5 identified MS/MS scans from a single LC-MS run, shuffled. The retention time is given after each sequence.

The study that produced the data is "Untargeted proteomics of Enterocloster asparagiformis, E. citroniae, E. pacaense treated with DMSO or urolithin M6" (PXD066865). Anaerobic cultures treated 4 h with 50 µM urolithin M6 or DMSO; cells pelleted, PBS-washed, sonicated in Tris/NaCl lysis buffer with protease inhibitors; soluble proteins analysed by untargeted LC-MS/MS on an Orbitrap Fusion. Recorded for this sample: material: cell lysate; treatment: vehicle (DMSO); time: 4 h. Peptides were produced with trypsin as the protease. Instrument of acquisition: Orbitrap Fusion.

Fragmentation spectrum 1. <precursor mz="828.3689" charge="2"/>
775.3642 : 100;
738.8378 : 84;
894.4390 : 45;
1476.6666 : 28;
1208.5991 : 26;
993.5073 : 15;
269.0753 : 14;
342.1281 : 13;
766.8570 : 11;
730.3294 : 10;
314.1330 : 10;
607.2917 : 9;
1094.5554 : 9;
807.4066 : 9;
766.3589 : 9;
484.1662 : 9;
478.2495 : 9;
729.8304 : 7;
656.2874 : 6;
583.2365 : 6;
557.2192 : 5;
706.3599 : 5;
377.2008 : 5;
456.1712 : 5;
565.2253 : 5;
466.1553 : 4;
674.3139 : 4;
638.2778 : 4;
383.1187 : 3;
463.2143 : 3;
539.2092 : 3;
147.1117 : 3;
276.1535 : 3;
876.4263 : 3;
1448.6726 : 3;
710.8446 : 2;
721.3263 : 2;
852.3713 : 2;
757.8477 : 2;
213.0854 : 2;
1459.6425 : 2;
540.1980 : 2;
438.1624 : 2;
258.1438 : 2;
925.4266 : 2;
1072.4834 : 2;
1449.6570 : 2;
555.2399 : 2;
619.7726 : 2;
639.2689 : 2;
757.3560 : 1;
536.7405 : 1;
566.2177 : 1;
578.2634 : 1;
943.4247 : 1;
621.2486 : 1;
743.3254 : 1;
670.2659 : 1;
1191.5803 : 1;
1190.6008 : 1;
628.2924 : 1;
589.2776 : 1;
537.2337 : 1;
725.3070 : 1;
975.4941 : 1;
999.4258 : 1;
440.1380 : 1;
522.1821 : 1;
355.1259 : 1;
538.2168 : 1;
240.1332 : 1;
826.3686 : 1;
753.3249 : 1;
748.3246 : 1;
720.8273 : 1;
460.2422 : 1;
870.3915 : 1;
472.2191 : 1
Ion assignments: 147.1117 -> y1 +K | 276.1535 -> y2 +E | 377.2008 -> y3 +T | 478.2495 -> y4 +T | 607.2917 -> y5 +E | 706.3599 -> y6 +V | 807.4066 -> y7 +T | 894.4390 -> y8 +S | 993.5073 -> y9 +V | 1094.5554 -> y10 +T | 1208.5991 -> y11 +N | 258.1438 -> y2-H2O | 460.2422 -> y4-H2O | 589.2776 -> y5-H2O | 876.4263 -> y8-H2O | 975.4941 -> y9-H2O | 1191.5803 -> y11-NH3 | 1448.6726 -> y13-H2O | 1449.6570 -> y13-NH3
Peptide: (+42.01)-M(+15.99)EENTVSTVETTEK
Estimated confidence: 0.99
RT: 46.9 min

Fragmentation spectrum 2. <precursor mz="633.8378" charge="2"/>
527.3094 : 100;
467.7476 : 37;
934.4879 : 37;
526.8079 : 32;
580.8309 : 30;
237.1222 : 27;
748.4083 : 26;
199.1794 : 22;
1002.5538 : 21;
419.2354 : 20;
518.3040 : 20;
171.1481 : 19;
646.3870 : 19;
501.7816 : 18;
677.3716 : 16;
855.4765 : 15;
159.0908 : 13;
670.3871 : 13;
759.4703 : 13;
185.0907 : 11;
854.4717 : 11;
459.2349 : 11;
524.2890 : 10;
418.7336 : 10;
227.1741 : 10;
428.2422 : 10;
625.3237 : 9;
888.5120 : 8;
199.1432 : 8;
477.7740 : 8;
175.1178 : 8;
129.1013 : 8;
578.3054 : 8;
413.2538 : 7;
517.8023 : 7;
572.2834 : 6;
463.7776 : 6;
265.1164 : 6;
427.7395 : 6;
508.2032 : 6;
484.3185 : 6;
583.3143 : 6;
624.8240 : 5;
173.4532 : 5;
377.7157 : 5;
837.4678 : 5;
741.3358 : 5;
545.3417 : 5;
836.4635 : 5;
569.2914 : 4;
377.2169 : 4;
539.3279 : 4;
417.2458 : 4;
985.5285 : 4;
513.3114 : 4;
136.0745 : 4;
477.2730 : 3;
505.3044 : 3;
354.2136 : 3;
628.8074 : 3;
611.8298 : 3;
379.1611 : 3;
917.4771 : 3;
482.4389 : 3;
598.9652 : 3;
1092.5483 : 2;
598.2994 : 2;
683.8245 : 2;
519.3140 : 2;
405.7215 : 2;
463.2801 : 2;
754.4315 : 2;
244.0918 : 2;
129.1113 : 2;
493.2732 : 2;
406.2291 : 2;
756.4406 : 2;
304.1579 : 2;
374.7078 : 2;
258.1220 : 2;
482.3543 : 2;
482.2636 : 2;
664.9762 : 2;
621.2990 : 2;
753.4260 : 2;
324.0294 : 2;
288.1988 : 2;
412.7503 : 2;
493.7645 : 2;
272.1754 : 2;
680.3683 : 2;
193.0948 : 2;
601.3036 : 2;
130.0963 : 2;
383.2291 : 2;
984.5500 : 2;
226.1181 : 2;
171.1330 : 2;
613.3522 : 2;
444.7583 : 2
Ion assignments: 175.1178 -> y1 +R | 304.1579 -> y2 +E | 417.2458 -> y3 +L | 545.3417 -> y4 +K | 646.3870 -> y5 +T | 759.4703 -> y6 +I | 888.5120 -> y7 +E | 444.7583 -> y7++ | 1002.5538 -> y8 +N | 501.7816 -> y8++ | 583.3143 -> y9++ +Y | 265.1164 -> b2 +TY | 379.1611 -> b3 +N | 508.2032 -> b4 +E | 482.2636 -> b8++ | 1092.5483 -> b9 +E | 984.5500 -> y8-H2O | 985.5285 -> y8-NH3 | 493.2732 -> y8-NH3++ | 237.1222 -> a2 | 624.8240 -> precursor-H2O++ | 625.3237 -> precursor-NH3++ | 136.0745 -> imm Y
Peptide: TYNEITKLER
Estimated confidence: 0.99
RT: 60.7 min

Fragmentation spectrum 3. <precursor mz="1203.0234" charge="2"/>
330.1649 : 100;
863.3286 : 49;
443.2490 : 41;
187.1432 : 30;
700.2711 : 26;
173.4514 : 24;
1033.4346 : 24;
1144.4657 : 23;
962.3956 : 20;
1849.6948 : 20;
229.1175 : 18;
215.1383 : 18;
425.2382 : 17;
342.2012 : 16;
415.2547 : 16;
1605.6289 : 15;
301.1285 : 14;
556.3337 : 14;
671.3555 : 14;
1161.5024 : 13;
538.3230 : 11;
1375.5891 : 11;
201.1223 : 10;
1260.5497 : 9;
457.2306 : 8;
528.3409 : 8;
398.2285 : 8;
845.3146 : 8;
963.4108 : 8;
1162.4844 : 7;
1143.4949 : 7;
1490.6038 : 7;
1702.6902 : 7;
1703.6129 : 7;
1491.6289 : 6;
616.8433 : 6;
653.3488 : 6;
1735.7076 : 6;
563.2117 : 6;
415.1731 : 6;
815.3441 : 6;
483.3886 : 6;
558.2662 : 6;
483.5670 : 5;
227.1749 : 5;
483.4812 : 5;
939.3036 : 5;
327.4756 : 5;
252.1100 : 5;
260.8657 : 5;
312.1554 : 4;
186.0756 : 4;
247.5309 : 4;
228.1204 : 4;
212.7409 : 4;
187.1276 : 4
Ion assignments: 563.2117 -> y4 | 700.2711 -> y5 +H | 863.3286 -> y6 +Y | 962.3956 -> y7 +V | 1033.4346 -> y8 +A | 1161.5024 -> y9 +Q | 1260.5497 -> y10 +V | 1375.5891 -> y11 +D | 1490.6038 -> y12 +D | 1605.6289 -> y13 +D | 1849.6948 -> y15 +DE | 215.1383 -> b2 +TL | 330.1649 -> b3 +D | 443.2490 -> b4 +L | 556.3337 -> b5 +L | 671.3555 -> b6 +D | 845.3146 -> y6-H2O | 1143.4949 -> y9-H2O | 1144.4657 -> y9-NH3 | 312.1554 -> b3-H2O | 425.2382 -> b4-H2O | 538.3230 -> b5-H2O | 653.3488 -> b6-H2O | 187.1432 -> a2 | 415.2547 -> a4 | 528.3409 -> a5 | 201.1223 -> internal LD-CO | 227.1749 -> internal LL | 229.1175 -> internal LD | 252.1100 -> internal HN | 301.1285 -> internal YH | 342.2012 -> internal LDL | 415.1731 -> internal YHN | 457.2306 -> internal DLLD
Peptide: TLDLLDEDDDVQAVYHNWDE
Estimated confidence: 0.99
RT: 136.2 min

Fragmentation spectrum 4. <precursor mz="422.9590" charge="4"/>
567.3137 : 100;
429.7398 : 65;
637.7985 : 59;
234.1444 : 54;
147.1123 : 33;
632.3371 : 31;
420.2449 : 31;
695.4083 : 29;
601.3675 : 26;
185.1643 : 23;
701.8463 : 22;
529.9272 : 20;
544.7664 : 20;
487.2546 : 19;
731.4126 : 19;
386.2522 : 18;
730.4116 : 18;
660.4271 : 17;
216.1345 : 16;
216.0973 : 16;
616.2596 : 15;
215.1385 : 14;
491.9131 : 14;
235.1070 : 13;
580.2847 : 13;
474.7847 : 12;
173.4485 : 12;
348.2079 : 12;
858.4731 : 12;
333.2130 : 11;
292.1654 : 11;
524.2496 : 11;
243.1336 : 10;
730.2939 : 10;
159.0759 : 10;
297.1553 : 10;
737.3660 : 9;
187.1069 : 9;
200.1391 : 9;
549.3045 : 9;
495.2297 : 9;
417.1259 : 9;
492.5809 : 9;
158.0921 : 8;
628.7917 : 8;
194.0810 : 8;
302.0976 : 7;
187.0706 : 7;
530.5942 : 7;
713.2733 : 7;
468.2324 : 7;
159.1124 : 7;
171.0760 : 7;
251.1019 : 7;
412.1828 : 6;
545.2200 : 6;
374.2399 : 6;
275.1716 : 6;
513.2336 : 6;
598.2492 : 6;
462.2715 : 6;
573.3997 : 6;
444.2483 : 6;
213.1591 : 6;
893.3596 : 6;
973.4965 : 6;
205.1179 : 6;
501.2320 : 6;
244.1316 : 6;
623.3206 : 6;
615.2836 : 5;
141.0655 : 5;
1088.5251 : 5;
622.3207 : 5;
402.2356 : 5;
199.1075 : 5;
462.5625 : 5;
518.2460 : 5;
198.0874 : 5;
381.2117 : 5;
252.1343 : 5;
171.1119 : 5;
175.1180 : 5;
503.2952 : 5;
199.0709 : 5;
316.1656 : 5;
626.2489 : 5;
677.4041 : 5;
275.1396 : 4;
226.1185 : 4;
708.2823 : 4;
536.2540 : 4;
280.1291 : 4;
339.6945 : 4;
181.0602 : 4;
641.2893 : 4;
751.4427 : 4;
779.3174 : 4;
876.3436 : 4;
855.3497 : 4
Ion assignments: 147.1123 -> y1 +K | 234.1444 -> y2 +S | 333.2130 -> y3 +V | 420.2449 -> y4 +S | 567.3137 -> y5 +F | 695.4083 -> y6 +K | 348.2079 -> y6++ | 858.4731 -> y7 +Y | 429.7398 -> y7++ | 973.4965 -> y8 +D | 487.2546 -> y8++ | 1088.5251 -> y9 +D | 544.7664 -> y9++ | 580.2847 -> y10++ +A | 637.7985 -> y11++ +D | 701.8463 -> y12++ +K | 468.2324 -> y12+++ | 737.3660 -> y13++ +A | 491.9131 -> y13+++ | 529.9272 -> y14+++ +N | 216.0973 -> b2 +TN | 216.1345 -> y2-H2O | 402.2356 -> y4-H2O | 549.3045 -> y5-H2O | 677.4041 -> y6-H2O | 339.6945 -> y6-NH3++ | 536.2540 -> y9-NH3++ | 628.7917 -> y11-H2O++ | 198.0874 -> b2-H2O | 199.0709 -> b2-NH3 | 513.2336 -> b5-NH3 | 159.0759 -> internal DA-CO | 159.1124 -> internal SV-CO | 187.0706 -> internal DA | 187.1069 -> internal SV | 200.1391 -> internal AK | 235.1070 -> internal FS | 292.1654 -> internal YK | 302.0976 -> internal DAD | 417.1259 -> internal DADD | 462.2715 -> internal KFSV
Peptide: TNAKDADDYKFSVSK
Estimated confidence: 0.99
RT: 51.6 min

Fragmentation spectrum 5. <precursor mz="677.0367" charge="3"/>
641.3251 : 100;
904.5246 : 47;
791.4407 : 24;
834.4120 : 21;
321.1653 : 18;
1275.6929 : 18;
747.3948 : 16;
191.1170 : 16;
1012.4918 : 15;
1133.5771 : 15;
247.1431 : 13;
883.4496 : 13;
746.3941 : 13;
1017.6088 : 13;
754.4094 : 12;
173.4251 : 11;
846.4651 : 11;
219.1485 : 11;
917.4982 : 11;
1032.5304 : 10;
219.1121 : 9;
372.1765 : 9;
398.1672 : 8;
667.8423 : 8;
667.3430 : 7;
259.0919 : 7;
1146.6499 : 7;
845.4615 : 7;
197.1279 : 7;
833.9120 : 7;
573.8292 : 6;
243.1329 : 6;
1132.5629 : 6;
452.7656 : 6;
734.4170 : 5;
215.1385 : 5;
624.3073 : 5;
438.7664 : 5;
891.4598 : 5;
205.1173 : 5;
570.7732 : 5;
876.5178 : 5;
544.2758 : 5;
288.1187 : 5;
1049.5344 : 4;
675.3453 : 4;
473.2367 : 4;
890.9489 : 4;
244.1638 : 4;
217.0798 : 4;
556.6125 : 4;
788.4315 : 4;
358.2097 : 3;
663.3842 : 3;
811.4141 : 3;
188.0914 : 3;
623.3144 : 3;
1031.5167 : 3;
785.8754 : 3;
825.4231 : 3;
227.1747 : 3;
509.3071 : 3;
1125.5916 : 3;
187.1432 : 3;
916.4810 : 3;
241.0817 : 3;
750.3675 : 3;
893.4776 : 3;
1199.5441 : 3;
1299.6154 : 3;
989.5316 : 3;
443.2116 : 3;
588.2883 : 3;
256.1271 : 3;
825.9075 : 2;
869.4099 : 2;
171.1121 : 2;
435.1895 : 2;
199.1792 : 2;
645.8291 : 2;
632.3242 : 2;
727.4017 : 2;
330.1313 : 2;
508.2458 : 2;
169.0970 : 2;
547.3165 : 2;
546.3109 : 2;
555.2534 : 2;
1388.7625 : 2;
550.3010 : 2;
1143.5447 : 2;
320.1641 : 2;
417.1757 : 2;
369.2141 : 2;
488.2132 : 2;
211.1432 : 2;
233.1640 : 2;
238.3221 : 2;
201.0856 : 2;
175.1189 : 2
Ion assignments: 244.1638 -> y2 +PK | 358.2097 -> y3 +N | 473.2367 -> y4 +D | 544.2758 -> y5 +A | 641.3251 -> y6 +P | 321.1653 -> y6++ | 754.4094 -> y7 +I | 883.4496 -> y8 +E | 1012.4918 -> y9 +E | 1125.5916 -> y10 +I | 227.1747 -> b2 +II | 550.3010 -> b5 +GHE | 663.3842 -> b6 +L | 734.4170 -> b7 +A | 791.4407 -> b8 +G | 904.5246 -> b9 +I | 452.7656 -> b9++ | 1017.6088 -> b10 +I | 509.3071 -> b10++ | 1146.6499 -> b11 +E | 573.8292 -> b11++ | 1275.6929 -> b12 +E | 1388.7625 -> b13 +I | 893.4776 -> b17++ | 623.3144 -> y6-H2O | 624.3073 -> y6-NH3 | 675.3453 -> y13-NH3++ | 199.1792 -> a2 | 169.0970 -> internal PA | 171.1121 -> internal IG | 211.1432 -> internal IP | 215.1385 -> internal EL-CO | 241.0817 -> internal EE-H2O | 243.1329 -> internal EL | 259.0919 -> internal EE | 372.1765 -> internal IEE | 398.1672 -> internal PADN
Peptide: IIGHELAGIIEEIPADNPK
Estimated confidence: 0.99
RT: 113.1 min